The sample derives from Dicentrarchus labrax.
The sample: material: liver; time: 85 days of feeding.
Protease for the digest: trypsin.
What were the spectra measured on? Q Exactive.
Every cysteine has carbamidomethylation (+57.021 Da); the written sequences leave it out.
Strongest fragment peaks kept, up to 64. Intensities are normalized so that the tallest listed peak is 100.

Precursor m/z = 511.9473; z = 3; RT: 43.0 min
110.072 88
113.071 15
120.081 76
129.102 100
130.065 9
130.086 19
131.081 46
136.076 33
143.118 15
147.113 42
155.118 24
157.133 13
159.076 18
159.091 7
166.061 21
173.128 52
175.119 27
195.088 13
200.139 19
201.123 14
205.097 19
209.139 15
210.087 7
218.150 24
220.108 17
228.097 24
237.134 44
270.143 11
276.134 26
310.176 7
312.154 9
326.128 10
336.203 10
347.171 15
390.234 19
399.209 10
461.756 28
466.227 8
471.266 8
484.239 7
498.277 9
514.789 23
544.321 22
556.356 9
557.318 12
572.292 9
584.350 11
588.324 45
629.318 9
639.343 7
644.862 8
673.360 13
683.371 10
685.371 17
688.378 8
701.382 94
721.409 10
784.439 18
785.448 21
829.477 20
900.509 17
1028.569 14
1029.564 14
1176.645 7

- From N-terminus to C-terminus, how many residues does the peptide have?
  Its length is 16 residues.

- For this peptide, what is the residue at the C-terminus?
  Lysine (K).

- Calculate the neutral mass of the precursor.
  Taking the proton mass 1.00728 off the m/z and then multiplying by 3 gives 1532.820 Da.

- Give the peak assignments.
  imm. F = 120.081 | y1-H2O = 129.102 | y1-NH3 = 130.086 | a2 = 131.081 | y1 = 147.113 | b2 = 159.076 | y2-H2O = 200.139 | y2-NH3 = 201.123 | y2 = 218.150 | b3-H2O = 228.097 | int FGA = 276.134 | int PVD = 312.154 | int FGAA = 347.171 | y4 = 390.234 | int PVDTA = 484.239 | y11^2+ = 514.789 | y12^2+ = 588.324 | y13^2+ = 644.862 | y7-H2O = 683.371 | y14^2+ = 688.378 | y7 = 701.382 | y8 = 829.477 | y9 = 900.509 | y11 = 1028.569 | b11 = 1029.564

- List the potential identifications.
  ASSIFGAAKPVDTAAK (0.99)

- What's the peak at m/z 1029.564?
  Identity of m/z 1029.564: b11 - the first 11 residues (ASSIFGAAKPV), charge 1+.

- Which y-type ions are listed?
  y1, y2, y4, y7, y8, y9, y11, y12, y13 and y14.

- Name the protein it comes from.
  Eukaryotic translation initiation factor 4B (EIF4BB, E6ZFG9), residues 366 to 381; it is shared, with other genes numbering 3.

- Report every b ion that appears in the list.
  b2 and b11.